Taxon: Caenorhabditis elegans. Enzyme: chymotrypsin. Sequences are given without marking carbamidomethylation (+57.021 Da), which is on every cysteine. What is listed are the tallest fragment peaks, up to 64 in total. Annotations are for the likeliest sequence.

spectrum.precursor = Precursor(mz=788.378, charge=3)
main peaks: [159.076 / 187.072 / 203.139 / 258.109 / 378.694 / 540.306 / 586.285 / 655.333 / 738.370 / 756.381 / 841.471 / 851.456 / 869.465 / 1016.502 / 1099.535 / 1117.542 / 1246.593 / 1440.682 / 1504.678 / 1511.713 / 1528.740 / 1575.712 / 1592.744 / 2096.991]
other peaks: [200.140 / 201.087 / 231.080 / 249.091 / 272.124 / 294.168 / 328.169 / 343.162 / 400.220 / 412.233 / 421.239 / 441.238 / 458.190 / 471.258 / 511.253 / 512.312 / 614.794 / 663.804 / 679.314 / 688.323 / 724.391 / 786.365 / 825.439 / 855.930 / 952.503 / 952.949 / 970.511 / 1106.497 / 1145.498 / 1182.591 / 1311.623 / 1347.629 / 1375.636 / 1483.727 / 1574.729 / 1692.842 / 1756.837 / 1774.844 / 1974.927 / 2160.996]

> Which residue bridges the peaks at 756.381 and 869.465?
The interval measures 113.084 and matches leucine or isoleucine (L/I), residue mass 113.084.

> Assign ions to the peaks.
203.139 → y2 +AL
1347.629 → y13
294.168 → b2 +RH
441.238 → b3 +F
540.306 → b4 +V
655.333 → b5 +D
328.169 → b5²⁺
756.381 → b6 +T
378.694 → b6²⁺
869.465 → b7 +I
1016.502 → b8 +M[Oxidation]
1117.542 → b9 +T
1246.593 → b10 +E
1375.636 → b11 +E
688.323 → b11²⁺
1504.678 → b12 +E
1575.712 → b13 +A
1774.844 → b15 +KA
1974.927 → b17 +EA
2160.996 → b19 +AD
952.949 → y18-H2O²⁺
738.370 → b6-H2O
851.456 → b7-H2O
952.503 → b8-CH4SO
1099.535 → b9-H2O
1182.591 → b10-CH4SO
614.794 → b10-H2O²⁺
679.314 → b11-H2O²⁺
1440.682 → b12-CH4SO
1511.713 → b13-CH4SO
1756.837 → b15-H2O
2096.991 → b19-CH4SO
512.312 → a4
841.471 → a7
159.076 → internal AD-CO
187.072 → internal AD
200.140 → internal AK
201.087 → internal EA
231.080 → internal M[Oxidation]T-H2O
249.091 → internal M[Oxidation]T
258.109 → internal AAD
272.124 → internal AEA
343.162 → internal AEAA
400.220 → internal EAKA

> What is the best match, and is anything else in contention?
RHFVDTIM[Oxidation]TEEEAKAEAADAL [confident, 99%]

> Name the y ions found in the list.
y2 and y13.

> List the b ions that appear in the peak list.
b2, b3, b4, b5, b6, b7, b8, b9, b10, b11, b12, b13, b15, b17 and b19.